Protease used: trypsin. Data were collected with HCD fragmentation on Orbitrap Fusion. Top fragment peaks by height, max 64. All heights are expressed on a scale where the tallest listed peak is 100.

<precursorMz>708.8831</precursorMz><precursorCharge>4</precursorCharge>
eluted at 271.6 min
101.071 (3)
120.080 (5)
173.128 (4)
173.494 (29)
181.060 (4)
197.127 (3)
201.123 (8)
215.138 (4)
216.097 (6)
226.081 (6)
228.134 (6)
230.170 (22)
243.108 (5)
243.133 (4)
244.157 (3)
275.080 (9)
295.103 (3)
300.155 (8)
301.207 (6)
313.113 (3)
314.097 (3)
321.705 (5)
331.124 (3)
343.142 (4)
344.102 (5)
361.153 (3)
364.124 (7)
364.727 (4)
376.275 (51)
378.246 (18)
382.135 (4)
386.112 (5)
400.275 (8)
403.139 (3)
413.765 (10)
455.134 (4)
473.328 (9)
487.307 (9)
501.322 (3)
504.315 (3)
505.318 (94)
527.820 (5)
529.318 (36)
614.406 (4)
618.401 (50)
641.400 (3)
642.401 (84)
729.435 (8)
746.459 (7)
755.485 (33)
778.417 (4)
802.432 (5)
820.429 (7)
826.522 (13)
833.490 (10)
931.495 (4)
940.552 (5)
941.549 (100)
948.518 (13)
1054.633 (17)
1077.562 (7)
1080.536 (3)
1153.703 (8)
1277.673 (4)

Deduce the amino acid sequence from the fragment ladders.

For the precursor at m/z 708.8831 in charge state 4+, the neutral mass is 2831.503 Da.

The y ladder begins at 19.018 (water plus a proton) and is read from the C-terminus:
y1 376.275: +357.257 = K(+229.16)
y2 505.318: +129.043 = E
y3 618.401: +113.083 = L/I
y4 746.459: +128.058 = Q
y5 833.490: +87.031 = S
y6 948.518: +115.028 = D
y7 1077.562: +129.044 = E
y9 1277.673: +200.111 = a gap (could be L/I + S, or T + V, in either order)
From the end of the y ladder to the whole peptide (MH+): 1554.84 = an unread stretch

Reading the b ions from the N-terminus, with a proton (1.007) as the start:
b1 301.207: +300.200 = A with the terminal +229.16
b2 400.275: +99.068 = V
b3 529.318: +129.043 = E
b4 642.401: +113.083 = L/I
b5 755.485: +113.084 = L/I
b6 826.522: +71.037 = A
b7 941.549: +115.027 = D
b8 1054.633: +113.084 = L/I
b9 1153.703: +99.070 = V

From b 1153.703, y 1277.673 and the neutral mass: 402.14 = an unread stretch

Reading, N- to C-terminus: [TMT6plex]-AVELLADLV(402.14 Da)(200.111 Da)EDSQLEK[TMT6plex] (unresolved stretches are given as masses). L = Leu or Ile.

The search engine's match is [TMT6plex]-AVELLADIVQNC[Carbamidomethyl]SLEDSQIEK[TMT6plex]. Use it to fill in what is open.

QNC[Carbamidomethyl] accounts for the 402.14 gap (calc. 402.132).
SL accounts for the 200.111 gap (calc. 200.116).
The whole peptide comes to 2831.499 Da, against 2831.503 measured.

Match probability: 0.99
Fragment annotation: 376.275 y1, 505.318 y2, 618.401 y3, 746.459 y4, 833.490 y5, 948.518 y6, 1077.562 y7, 1277.673 y9, 301.207 b1, 400.275 b2, 529.318 b3, 642.401 b4, 755.485 b5, 826.522 b6, 941.549 b7, 1054.633 b8, 1153.703 b9, 487.307 y2-H2O, 244.157 y2-H2O(2+), 729.435 y4-NH3, 364.727 y4-H2O(2+), 931.495 y6-NH3, 501.322 a3, 614.406 a4, 173.128 internal SL-CO, 201.123 internal SL, 215.138 internal EL-CO, 216.097 internal SQ, 228.134 internal VQ, 243.108 internal QN, 243.133 internal EL, 275.080 internal NC[Carbamidomethyl], 300.155 internal LAD, 313.113 internal DSQ-H2O, 331.124 internal DSQ, 343.142 internal C[Carbamidomethyl]SL-H2O, 361.153 internal C[Carbamidomethyl]SL, 403.139 internal QNC[Carbamidomethyl], 101.071 immonium Q, 230.170 whole tag